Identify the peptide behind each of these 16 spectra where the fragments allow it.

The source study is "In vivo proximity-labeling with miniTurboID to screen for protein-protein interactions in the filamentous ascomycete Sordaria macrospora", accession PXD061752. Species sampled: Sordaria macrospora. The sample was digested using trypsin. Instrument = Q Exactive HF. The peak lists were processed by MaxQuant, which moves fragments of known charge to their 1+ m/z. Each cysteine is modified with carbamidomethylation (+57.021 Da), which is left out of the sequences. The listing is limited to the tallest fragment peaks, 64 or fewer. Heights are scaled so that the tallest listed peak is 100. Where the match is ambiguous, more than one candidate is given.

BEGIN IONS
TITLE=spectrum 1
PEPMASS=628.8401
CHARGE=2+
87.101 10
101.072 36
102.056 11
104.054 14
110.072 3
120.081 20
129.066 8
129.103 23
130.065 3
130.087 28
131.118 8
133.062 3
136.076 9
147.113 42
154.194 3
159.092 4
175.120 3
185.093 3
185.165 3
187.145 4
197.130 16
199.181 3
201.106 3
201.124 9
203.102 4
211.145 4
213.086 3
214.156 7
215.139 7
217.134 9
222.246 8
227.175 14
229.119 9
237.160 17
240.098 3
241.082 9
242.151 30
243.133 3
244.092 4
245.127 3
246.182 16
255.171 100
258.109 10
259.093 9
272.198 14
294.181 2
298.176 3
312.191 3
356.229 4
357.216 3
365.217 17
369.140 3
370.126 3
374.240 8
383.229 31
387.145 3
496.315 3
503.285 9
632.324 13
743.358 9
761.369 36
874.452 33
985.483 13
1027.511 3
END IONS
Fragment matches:
101.072  immonium Q
102.056  immonium E
129.103  y1-H2O
130.087  y1-NH3
147.113  y1
214.156  int(LQ-CO)
215.139  int(IE-CO)
227.175  a2
237.160  b2-H2O
240.098  int(EQ-H2O)
241.082  int(EE-H2O)
242.151  int(LQ)
243.133  int(IE)
246.182  y2
255.171  b2
258.109  int(EQ)
259.093  int(EE)
356.229  y3-H2O
357.216  y3-NH3
365.217  b3-H2O
374.240  y3
383.229  b3
496.315  b4
503.285  y4
632.324  y5
743.358  y6-H2O
761.369  y6
874.452  y7
985.483  y8-NH3
ID: [+27.9949]-ILQIEEEQVK (prob. 85%); anything else (prob. 15%)
Share of listed intensity explained: 73% | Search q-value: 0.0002 | From protein: T-complex protein 1 subunit gamma (SMACR_02519, A0A8S8ZL63) | Taxon: Sordaria macrospora | Precursor neutral mass: 1255.666 Da

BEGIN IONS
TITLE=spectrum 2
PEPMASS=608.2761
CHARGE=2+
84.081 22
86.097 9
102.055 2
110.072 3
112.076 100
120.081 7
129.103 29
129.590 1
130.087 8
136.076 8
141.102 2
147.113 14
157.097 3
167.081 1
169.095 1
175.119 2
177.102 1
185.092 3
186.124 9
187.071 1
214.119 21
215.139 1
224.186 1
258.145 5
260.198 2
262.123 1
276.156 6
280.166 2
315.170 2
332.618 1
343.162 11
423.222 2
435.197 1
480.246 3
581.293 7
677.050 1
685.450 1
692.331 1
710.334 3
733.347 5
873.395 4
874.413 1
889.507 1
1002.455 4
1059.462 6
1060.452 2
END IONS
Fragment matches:
84.081  immonium K-NH3
102.055  immonium E
120.081  immonium F
129.103  a1
130.087  y1-NH3
136.076  immonium Y
147.113  y1
157.097  b1
186.124  a2
187.071  int(GE)
214.119  b2
258.145  y2-H2O
276.156  y2
315.170  a3
343.162  b3
423.222  y3
480.246  y4
581.293  y5
692.331  y6-H2O
710.334  y6
873.395  y7
1002.455  y8
1059.462  y9
ID: [+27.9949]-KGEYETGFEK (prob. 60%); K[+27.9949]GEYETGFEK (prob. 25%)
Positional isomers that this scan does not fully resolve.
From protein: Elongation factor 1-alpha (SMACR_03426, A0A8S8ZCE2) | Taxon: Sordaria macrospora | Precursor neutral mass: 1214.538 Da

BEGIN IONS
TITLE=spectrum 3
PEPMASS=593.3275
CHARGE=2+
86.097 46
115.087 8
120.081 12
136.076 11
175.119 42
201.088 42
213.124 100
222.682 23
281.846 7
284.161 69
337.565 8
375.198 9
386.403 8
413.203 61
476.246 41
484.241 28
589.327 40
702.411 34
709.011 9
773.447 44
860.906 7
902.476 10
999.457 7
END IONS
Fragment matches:
86.097  immonium L/I
175.119  y1
201.088  int(AE)
213.124  b2
284.161  b3
375.198  y3
413.203  b4
476.246  y4
484.241  b5
589.327  y5
702.411  y6
773.447  y7
ID: [+27.9949]-LAAEALITAER (prob. 90%)
Share of listed intensity explained: 84% | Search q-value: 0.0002 | From protein: BCAS2 protein (SMACR_03234, A0A8S8ZWN6) | Taxon: Sordaria macrospora | Precursor neutral mass: 1184.640 Da

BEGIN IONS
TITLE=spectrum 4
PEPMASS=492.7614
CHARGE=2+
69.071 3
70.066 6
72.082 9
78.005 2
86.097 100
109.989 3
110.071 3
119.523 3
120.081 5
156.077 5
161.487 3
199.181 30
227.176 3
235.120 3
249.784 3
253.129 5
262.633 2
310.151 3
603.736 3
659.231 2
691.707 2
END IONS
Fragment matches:
70.066  immonium P
86.097  immonium L/I
110.071  immonium H
120.081  immonium F
156.077  y1
199.181  a2
227.176  b2
235.120  y2-H2O
253.129  y2
310.151  y3
ID: ILEATFGPH (prob. 50%); anything else (prob. 50%)
Precursor neutral mass: 983.508 Da

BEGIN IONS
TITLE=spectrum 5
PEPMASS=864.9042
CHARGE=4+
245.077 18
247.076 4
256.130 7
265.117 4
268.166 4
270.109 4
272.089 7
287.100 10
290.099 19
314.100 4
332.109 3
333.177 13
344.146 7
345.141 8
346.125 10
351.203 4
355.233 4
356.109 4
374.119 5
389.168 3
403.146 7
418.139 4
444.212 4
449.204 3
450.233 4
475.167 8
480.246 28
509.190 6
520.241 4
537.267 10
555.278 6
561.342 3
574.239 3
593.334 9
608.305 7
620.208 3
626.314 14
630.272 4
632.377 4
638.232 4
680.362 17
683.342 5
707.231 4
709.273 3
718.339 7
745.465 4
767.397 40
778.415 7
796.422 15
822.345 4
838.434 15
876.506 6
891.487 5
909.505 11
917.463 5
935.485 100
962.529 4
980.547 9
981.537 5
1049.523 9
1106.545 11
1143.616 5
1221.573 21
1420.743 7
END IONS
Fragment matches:
245.077  int(ED)
247.076  int(DM)
256.130  int(PAS)
265.117  int(YT)
268.166  int(GPL)
270.109  b3-H2O
272.089  int(SSD-H2O)
287.100  int(N[+0.9840]GN)
290.099  int(SSD)
333.177  y3
344.146  int(DEV)
345.141  b4
346.125  int(TED)
355.233  int(LAGI)
356.109  int(EDE-H2O)
374.119  int(EDE)
389.168  int(VSSD)
418.139  int(MN[+0.9840]GN)
475.167  int(TEDE)
480.246  y4
509.190  int(YTED)
537.267  b6-H2O
555.278  b6
593.334  y5
608.305  b7-H2O
626.314  b7
680.362  y6
683.342  b8
767.397  y7
778.415  b9-H2O
796.422  b9
838.434  y8
891.487  b10-H2O
909.505  b10
917.463  y9-H2O
935.485  y9
962.529  b11-H2O
980.547  b11
1049.523  y10
1106.545  y11
1143.616  b12
1221.573  y12
ID: ASEGPLAGILAYTEDEVVSSDMN[+0.9840]GNPASSIFDAK (prob. 95%)
Share of listed intensity explained: 84% | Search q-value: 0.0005 | From protein: Glyceraldehyde-3-phosphate dehydrogenase (GPD, Q8WZN0) | Taxon: Sordaria macrospora | Precursor neutral mass: 3455.588 Da

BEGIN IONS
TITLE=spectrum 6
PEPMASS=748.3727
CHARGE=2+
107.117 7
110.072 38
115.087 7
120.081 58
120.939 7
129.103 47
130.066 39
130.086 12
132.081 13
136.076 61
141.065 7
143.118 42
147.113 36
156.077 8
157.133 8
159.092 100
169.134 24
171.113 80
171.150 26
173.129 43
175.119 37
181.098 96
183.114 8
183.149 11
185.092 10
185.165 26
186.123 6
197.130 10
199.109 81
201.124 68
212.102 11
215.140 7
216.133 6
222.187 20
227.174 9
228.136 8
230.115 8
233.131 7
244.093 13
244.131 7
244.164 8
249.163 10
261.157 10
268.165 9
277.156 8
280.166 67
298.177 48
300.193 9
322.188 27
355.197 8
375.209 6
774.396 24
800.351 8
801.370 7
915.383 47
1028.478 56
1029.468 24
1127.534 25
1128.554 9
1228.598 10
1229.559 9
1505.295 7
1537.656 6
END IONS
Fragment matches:
120.081  immonium F
136.076  immonium Y
143.118  a2
171.113  b2
175.119  y1
268.165  b3
280.166  int(PTV-H2O)
298.177  int(PTV)
322.188  y2
800.351  y6
915.383  y7
1028.478  y8
1127.534  y9
1228.598  y10
ID: GIPTVIDS[+27.9949]YAEFR (prob. 85%); anything else (prob. 15%)
Share of listed intensity explained: 37% | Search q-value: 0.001 | From protein: Glycosyl transferase family 1 domain-containing protein (SMACR_05699, A0A8S8ZNX9) | Taxon: Sordaria macrospora | Precursor neutral mass: 1494.731 Da

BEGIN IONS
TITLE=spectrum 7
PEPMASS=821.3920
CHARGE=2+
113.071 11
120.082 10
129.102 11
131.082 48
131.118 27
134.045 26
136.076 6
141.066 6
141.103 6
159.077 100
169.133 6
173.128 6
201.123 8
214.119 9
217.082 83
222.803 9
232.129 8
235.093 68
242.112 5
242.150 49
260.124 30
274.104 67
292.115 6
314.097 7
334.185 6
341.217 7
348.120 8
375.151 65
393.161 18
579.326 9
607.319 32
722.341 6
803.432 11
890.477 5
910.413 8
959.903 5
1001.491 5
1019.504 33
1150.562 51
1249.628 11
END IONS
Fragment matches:
131.082  int(TG-CO)
134.045  y1
141.066  int(TG-H2O)
159.077  int(TG)
173.128  int(VT-CO)
201.123  int(VT)
217.082  y2-H2O
235.093  y2
242.112  int(TGT-H2O)
242.150  b2
260.124  int(TGT)
274.104  y3-H2O
292.115  y3
341.217  b3
348.120  int(SEM)
375.151  y4-H2O
393.161  y4
579.326  a5
607.319  b5
803.432  b7
890.477  b8
1019.504  b9
1150.562  b10
1249.628  b11
ID: LQVEHPVSEMVTGTD (prob. 99%)
Share of listed intensity explained: 84% | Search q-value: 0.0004 | From protein: Uncharacterized protein (SMACR_01282, A0A8S8ZXI4) | Taxon: Sordaria macrospora | Precursor neutral mass: 1640.769 Da

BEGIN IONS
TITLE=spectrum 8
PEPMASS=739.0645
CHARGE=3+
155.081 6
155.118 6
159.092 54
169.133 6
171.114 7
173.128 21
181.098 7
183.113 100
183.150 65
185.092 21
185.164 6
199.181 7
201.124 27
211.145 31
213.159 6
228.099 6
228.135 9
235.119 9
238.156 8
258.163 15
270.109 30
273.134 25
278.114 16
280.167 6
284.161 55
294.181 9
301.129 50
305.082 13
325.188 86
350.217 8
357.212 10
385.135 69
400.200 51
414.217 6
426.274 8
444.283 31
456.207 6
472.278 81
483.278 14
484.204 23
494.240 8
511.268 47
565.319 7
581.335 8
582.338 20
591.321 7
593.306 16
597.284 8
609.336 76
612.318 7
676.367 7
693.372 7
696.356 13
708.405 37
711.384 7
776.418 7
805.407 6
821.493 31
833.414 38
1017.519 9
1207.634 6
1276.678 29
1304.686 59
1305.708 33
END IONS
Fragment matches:
159.092  immonium W
173.128  a2
183.113  b2-H2O
201.124  b2
270.109  int(PGD)
284.161  b3-H2O
325.188  int(PIN)
350.217  int(IVH)
357.212  y3-H2O
385.135  int(PGDD)
400.200  int(NWV)
414.217  int(INW)
472.278  y4
484.204  int(PGDDV)
511.268  int(PINW)
591.321  y5-H2O
609.336  y5
693.372  y13-H2O^2
708.405  y6
821.493  y7
1207.634  y11
1304.686  y12
ID: VTTPINWVPGDDVIVHPS[+27.9949]IK (prob. 35%); anything else (prob. 65%)
Precursor neutral mass: 2214.172 Da

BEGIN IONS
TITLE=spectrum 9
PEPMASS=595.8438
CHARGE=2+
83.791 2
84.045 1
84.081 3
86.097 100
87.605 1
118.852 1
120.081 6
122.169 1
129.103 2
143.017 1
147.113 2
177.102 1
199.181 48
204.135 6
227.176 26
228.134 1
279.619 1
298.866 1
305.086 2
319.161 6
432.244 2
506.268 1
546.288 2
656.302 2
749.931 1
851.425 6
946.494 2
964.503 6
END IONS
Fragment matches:
84.081  immonium K-NH3
86.097  immonium L/I
120.081  immonium F
129.103  y1-H2O
147.113  y1
199.181  a2
204.135  y2
227.176  b2
228.134  int(NL)
319.161  y3
432.244  y4
546.288  y5
851.425  y8
946.494  y9-H2O
964.503  y9
ID: ILIGTFNLN[+0.9840]GK (prob. 99%)
Share of listed intensity explained: 93% | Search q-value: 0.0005 | From protein: phosphoinositide 5-phosphatase (SMACR_04575, A0A8S9A3I8) | Taxon: Sordaria macrospora | Precursor neutral mass: 1189.673 Da

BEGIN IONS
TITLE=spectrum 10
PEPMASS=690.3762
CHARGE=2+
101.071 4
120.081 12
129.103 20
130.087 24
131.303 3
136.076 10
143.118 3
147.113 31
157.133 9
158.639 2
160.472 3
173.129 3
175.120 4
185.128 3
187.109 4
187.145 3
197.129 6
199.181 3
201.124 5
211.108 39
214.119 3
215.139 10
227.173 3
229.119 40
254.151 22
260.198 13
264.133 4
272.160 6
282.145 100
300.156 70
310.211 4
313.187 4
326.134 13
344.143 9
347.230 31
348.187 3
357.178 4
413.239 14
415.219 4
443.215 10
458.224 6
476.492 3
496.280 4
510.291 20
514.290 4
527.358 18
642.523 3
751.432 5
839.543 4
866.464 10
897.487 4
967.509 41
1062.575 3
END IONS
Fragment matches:
101.071  immonium Q
129.103  y1-H2O
130.087  y1-NH3
136.076  immonium Y
147.113  y1
157.133  int(AL-CO)
185.128  int(AL)
187.145  int(LT-CO)
197.129  int(LT-H2O)
201.124  a2
211.108  b2-H2O
215.139  int(LT)
229.119  b2
260.198  y2
272.160  a3
282.145  b3-H2O
300.156  b3
347.230  y3
357.178  int(DQL)
413.239  b4
458.224  int(LTDQ)
496.280  b5-H2O
510.291  y4
514.290  b5
751.432  y6
866.464  y7
967.509  y8
1062.575  y9-H2O
ID: [+27.9949]-LSALTDQLYSLK (prob. 85%); anything else (prob. 15%)
Share of listed intensity explained: 78% | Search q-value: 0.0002 | From protein: CUE domain-containing protein (SMACR_05896, A0A8S8ZTY3) | Taxon: Sordaria macrospora | Precursor neutral mass: 1378.738 Da

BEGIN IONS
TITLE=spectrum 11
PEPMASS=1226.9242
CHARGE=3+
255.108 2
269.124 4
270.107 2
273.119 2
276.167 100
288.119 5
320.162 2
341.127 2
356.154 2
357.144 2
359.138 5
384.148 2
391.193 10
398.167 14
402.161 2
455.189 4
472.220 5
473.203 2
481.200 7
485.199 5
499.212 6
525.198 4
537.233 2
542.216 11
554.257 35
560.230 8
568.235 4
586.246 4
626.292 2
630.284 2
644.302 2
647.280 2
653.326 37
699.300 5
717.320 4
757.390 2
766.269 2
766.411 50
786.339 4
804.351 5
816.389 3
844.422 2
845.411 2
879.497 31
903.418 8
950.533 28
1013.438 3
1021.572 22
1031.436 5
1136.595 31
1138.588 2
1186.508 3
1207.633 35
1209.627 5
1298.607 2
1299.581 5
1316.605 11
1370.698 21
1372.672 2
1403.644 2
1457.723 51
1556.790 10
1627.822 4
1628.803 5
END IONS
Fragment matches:
255.108  b3-H2O
269.124  int(PNG)
270.107  int(SEA-H2O)
273.119  b3
276.167  y2
288.119  int(SEA)
320.162  int(TFA)
341.127  int(PTC-H2O)
356.154  int(SPNG)
359.138  int(PTC)
384.148  b4-H2O
391.193  y3
398.167  int(PNGE)
402.161  b4
455.189  b5-H2O
472.220  int(PTCI)
473.203  b5
499.212  int(PNGET)
537.233  y4-NH3
542.216  b6-H2O
554.257  y4
560.230  b6
653.326  y5
766.411  y6
879.497  y7
950.533  y8
1013.438  b10-H2O
1021.572  y9
1031.436  b10
1136.595  y10
1186.508  b12-NH3
1207.633  y11
1298.607  b13-H2O
1299.581  b13-NH3
1316.605  b13
1370.698  y12
1403.644  b14
1457.723  y13
1556.790  y14
1627.822  y15
1628.803  y31-H2O^2
ID: ANSEASPTCITALSPNGETFAVSYADAAIIVYDTR selected as M+3 (prob. 65%); ANSEASPTCITALSPN[+0.9840]GETFAVSYADAAIIVYDTR selected as M+2 (prob. 35%)
A deamidated peptide is hard to tell from a heavier isotope of the unmodified one.
From protein: PRO11 (pro11, A0A8S8ZGG8) | Taxon: Sordaria macrospora | Precursor neutral mass: 3677.751 Da (M+3 peak)

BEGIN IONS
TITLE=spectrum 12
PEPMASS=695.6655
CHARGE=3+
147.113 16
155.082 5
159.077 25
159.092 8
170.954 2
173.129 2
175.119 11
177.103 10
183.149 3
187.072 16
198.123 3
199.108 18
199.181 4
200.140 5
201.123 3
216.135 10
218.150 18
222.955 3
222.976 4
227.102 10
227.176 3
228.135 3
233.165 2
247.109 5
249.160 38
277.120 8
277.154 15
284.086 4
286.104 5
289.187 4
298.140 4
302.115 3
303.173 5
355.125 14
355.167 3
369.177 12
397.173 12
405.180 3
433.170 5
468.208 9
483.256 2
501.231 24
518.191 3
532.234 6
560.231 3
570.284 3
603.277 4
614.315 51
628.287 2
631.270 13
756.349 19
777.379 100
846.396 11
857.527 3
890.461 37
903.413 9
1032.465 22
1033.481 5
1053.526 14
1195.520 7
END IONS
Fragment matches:
147.113  y1
159.077  a2
187.072  b2
198.123  int(SK-H2O)
199.108  int(PE-CO)
200.140  y2-H2O
201.123  y2-NH3
216.135  int(SK)
218.150  y2
227.102  int(PE)
249.160  int(YL-CO)
277.120  int(FE)
277.154  int(YL)
284.086  int(DD[-18.0106]A)
289.187  y3
298.140  int(PEA)
355.125  int(DD[-18.0106]AA)
369.177  y4-NH3
397.173  int(LDD[-18.0106]A)
405.180  int(EAGF)
501.231  y5
614.315  y6
631.270  int(PEAGFE)
756.349  b8
777.379  y7
890.461  y8
903.413  b9
1032.465  b10
1053.526  y9
1195.520  b11
ID: DASKPEAGFEYLYLDD[-18.0106]AAK (prob. 50%); DASKPEAGFEYLYLD[-18.0106]DAAK (prob. 40%)
Positional isomers that this scan does not fully resolve.
From protein: Biotin carboxylase (SMACR_09567, A0A8S8ZG96) | Taxon: Sordaria macrospora | Precursor neutral mass: 2083.975 Da

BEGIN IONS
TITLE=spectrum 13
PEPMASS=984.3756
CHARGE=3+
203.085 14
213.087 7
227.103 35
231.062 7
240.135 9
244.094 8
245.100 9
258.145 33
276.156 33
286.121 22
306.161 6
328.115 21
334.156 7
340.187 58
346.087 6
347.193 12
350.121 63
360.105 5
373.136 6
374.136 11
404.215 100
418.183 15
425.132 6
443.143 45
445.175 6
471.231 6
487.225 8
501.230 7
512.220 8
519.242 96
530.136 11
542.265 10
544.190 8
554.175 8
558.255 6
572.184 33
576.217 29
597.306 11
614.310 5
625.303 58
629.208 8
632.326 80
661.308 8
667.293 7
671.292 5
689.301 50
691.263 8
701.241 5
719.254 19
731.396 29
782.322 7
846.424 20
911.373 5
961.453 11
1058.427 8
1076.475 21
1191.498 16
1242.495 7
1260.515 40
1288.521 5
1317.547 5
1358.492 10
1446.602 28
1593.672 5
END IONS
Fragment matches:
203.085  b2
213.087  int(PD)
227.103  int(PE)
231.062  int(DD)
244.094  int(DGA)
258.145  y2-H2O
276.156  y2
286.121  b3-CH4SO
306.161  int(FW-CO)
328.115  int(PDD)
334.156  int(FW)
340.187  int(PEL)
346.087  int(DDD)
347.193  y3
350.121  b3
360.105  int(DDE)
373.136  int(DGAE)
374.136  int(M[+15.9949]PE)
404.215  y4
443.143  int(PDDD)
445.175  int(AM[+15.9949]PE)
487.225  int(M[+15.9949]PEL)
501.230  y5-H2O
512.220  b5-CH4SO
519.242  y5
572.184  int(PDDDE)
576.217  b5
614.310  y6-H2O
625.303  b6-CH4SO
632.326  y6
661.308  a6
667.293  int(PELPDD)
671.292  b6-H2O
689.301  b6
719.254  int(PDDDEF)
731.396  y7
846.424  y8
961.453  y9
1076.475  y10
1191.498  y11
1260.515  y12-H3PO4
1358.492  y12
1446.602  y13-H3PO4
1593.672  y14-H3PO4
ID: MAM[+15.9949]PELPDDDEFWS[+79.9663]DDDDVIDGAEK (prob. 90%); M[+15.9949]AMPELPDDDEFWS[+79.9663]DDDDVIDGAEK (prob. 5%)
Positional isomers that this scan does not fully resolve.
Share of listed intensity explained: 87% | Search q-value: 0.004 | From protein: Uncharacterized protein (SMACR_05559, A0A8S8ZTV1) | Taxon: Sordaria macrospora | Precursor neutral mass: 2950.105 Da

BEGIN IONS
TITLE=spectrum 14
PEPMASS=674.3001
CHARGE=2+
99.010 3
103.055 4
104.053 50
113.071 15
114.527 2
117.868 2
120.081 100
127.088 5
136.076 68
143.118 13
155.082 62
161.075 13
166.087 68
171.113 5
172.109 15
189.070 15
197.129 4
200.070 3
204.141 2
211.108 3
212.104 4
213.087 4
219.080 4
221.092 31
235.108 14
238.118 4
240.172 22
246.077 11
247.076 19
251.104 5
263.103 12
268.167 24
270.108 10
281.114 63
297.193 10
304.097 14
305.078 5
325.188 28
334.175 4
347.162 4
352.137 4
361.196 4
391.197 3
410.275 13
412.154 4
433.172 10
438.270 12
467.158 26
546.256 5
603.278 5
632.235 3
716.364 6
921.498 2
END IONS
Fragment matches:
104.053  immonium M
120.081  immonium F
127.088  int(PG-CO)
136.076  immonium Y
143.118  int(GI-CO)
155.082  int(PG)
161.075  int(GM-CO)
166.087  y1
171.113  int(GI)
189.070  int(GM)
213.087  int(DP)
219.080  int(MD-CO)
221.092  int(YG)
247.076  int(MD)
251.104  a2
263.103  y2-H2O
268.167  int(PGI)
270.108  int(DPG)
281.114  y2
304.097  int(GMD)
325.188  int(PGIG)
334.175  int(GIY)
391.197  int(GIYG)
412.154  y3
433.172  b4
438.270  int(PGIGI)
467.158  int(YGMD)
546.256  b5
603.278  b6
632.235  y5
716.364  b7
ID: YDPGIGIYGMDF (prob. 99%)
Share of listed intensity explained: 82% | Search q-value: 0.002 | From protein: 60S ribosomal protein L11 (SMACR_05964, A0A8S8ZY52) | Taxon: Sordaria macrospora | Precursor neutral mass: 1346.586 Da

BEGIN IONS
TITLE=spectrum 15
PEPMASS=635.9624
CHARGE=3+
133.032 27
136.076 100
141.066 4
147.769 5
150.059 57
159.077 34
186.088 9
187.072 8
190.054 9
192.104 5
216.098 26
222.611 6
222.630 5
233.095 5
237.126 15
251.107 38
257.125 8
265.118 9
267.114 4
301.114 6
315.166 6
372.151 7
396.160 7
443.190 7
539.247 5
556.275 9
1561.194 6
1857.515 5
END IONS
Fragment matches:
136.076  immonium Y
150.059  y1
159.077  a2
186.088  int(AN)
187.072  b2
216.098  int(SQ)
233.095  y2-H2O
237.126  int(YT-CO)
251.107  y2
257.125  int(ANA)
265.118  int(YT)
301.114  b3
315.166  int(SQV)
372.151  b4
396.160  y3-H2O
443.190  b5
539.247  b6-NH3
556.275  b6
ID: DANAALLSQYSQVMYTM (prob. 90%)
Share of listed intensity explained: 82% | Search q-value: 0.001 | From protein: Uncharacterized protein (SMACR_05559, A0A8S8ZTV1) | Taxon: Sordaria macrospora | Precursor neutral mass: 1904.865 Da

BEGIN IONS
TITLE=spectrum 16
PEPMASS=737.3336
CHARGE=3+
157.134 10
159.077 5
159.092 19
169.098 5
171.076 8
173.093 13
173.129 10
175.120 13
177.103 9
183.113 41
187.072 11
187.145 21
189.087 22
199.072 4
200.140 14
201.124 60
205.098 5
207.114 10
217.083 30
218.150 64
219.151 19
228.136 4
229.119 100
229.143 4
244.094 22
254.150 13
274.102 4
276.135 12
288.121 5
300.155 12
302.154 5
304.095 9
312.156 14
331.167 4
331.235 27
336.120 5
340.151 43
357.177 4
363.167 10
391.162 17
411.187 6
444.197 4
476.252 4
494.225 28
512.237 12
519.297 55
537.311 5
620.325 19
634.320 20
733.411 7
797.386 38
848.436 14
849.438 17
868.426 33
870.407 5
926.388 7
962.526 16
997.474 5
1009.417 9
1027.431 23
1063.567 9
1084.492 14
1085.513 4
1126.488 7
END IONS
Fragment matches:
159.077  int(DA-CO)
177.103  int(GF-CO)
187.072  int(DA)
189.087  int(DT-CO)
199.072  int(DT-H2O)
200.140  y2-H2O
201.124  a2
205.098  int(GF)
217.083  int(DT)
218.150  y2
229.119  b2
244.094  int(DAG)
274.102  int(GDT)
276.135  int(AGF)
288.121  int(SEA)
300.155  b3
302.154  int(GMI)
304.095  int(DGM)
331.235  y3
336.120  int(YDG)
357.177  b4
391.162  int(DAGF)
519.297  y5
634.320  y6
797.386  y7
868.426  y8
926.388  b9
997.474  y9
1009.417  b10-H2O
1027.431  b10
1084.492  y10
ID: IDAGFVEGDTVSEAYDGMIAK with a sodium ion in place of a proton (+21.982 Da); the site is not settled (prob. 90%)
From protein: Uncharacterized protein (SMACR_01282, A0A8S8ZXI4) | Taxon: Sordaria macrospora | Precursor neutral mass: 2208.979 Da